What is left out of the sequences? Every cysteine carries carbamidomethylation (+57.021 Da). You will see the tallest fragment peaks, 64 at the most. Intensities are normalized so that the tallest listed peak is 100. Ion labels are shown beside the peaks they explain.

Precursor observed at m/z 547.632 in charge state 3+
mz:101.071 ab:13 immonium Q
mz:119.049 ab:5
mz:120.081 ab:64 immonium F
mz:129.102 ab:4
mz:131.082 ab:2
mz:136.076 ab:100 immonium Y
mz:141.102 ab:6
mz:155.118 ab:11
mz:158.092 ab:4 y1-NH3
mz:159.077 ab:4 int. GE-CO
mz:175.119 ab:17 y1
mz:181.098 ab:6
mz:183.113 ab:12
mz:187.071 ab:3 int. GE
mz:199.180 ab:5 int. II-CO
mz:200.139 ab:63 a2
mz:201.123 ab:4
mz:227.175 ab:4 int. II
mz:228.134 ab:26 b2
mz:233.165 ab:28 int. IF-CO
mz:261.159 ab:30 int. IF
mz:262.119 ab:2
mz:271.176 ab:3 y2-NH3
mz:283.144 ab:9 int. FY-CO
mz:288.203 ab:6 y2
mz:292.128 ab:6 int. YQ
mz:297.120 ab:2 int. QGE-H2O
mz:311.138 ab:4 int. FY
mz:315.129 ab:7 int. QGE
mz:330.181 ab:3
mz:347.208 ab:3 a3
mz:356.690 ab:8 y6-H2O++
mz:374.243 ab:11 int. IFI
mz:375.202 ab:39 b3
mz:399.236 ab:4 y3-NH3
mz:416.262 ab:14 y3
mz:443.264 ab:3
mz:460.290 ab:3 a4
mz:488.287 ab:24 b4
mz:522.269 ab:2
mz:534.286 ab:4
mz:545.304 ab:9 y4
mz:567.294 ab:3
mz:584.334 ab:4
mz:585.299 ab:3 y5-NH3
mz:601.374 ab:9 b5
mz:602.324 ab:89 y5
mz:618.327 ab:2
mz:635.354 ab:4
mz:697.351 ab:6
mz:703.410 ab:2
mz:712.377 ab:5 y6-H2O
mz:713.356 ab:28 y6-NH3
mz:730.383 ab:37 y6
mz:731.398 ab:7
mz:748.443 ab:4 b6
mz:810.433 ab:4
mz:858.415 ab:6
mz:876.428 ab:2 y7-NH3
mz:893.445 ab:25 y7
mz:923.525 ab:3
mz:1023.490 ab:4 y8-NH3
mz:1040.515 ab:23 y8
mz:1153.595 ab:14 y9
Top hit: NIFIIFYQGEQLR
Posterior probability: 0.99
Theoretical neutral mass: 1639.8722 Da
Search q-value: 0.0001
Protein's organism: Mus musculus

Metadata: organism=Mus musculus. Experimental condition: genotype: wild type; material: kidney; extract: integral membrane fraction (carbonate-extracted); time: adult. Cleavage enzyme: trypsin.